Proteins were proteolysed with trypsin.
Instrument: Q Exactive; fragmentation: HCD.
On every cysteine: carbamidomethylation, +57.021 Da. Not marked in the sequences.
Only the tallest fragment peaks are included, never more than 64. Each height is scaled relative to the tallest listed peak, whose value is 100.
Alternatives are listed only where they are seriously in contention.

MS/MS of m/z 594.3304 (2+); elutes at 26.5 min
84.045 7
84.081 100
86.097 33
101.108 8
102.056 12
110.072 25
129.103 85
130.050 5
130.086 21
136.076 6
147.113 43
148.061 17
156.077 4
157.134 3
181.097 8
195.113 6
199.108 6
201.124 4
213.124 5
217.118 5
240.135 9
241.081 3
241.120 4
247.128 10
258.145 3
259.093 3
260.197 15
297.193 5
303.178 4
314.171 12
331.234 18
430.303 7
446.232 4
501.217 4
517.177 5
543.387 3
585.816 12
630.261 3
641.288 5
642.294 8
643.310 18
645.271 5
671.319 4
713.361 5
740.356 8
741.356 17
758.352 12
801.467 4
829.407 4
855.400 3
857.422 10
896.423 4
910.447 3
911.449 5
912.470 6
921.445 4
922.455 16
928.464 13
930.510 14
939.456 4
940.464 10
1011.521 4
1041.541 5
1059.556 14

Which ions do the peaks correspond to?
84.045,imm. E-H2O
84.081,imm. K-NH3
86.097,imm. L/I
101.108,a1
102.056,imm. E
129.103,y1-H2O
130.086,y1-NH3
147.113,y1
240.135,b2-H2O
241.120,b2-NH3
258.145,b2
260.197,y2
331.234,y3
430.303,y4
501.217,EEEL internal
517.177,EEEE internal
543.387,y5
585.816,precursor-NH3++
645.271,b5
740.356,b6-H2O
758.352,b6
801.467,y7
857.422,b7
910.447,b8-H2O
911.449,b8-NH3
928.464,b8
930.510,y8
1041.541,b9
1059.556,y9

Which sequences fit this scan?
{"KEEEELVALK": 0.99}

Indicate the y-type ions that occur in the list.
y1, y2, y3, y4, y5, y7, y8 and y9.

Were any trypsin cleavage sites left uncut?
Cleavage was missed after K1, for a total of 1.

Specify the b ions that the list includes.
b2, b5, b6, b7, b8 and b9.